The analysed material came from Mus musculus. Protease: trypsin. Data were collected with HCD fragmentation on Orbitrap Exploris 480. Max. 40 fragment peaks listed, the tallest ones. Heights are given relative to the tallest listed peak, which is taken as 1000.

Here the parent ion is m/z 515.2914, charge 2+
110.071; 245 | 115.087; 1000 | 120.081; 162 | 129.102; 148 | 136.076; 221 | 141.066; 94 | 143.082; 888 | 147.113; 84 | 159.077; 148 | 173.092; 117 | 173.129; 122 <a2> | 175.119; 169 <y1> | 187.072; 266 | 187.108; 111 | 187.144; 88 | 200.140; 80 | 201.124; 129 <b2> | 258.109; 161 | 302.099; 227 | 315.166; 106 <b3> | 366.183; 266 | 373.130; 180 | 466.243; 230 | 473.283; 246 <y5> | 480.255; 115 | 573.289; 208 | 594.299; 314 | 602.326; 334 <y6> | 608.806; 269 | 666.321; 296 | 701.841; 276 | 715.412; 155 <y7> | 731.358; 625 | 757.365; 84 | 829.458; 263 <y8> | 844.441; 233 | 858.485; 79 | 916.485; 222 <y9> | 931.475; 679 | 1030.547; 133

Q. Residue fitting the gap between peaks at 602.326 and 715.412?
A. The residue mass of leucine or isoleucine (L/I) is 113.084, which matches the gap of 113.086.

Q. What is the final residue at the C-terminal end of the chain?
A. R (arginine).

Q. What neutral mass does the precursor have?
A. It is 1028.568 Da, since (m/z − 1.00728) × 2 gives that value.

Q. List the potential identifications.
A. {"LSNLEGLGAR": "almost certain"}
Probable second peptide in the scan: AAADADVSLHNFSAR/3 at m/z 515.59, with b2 143.082, y4 480.255, y5 594.299, y6 731.358, y7 844.441, y8 931.475, y9 1030.547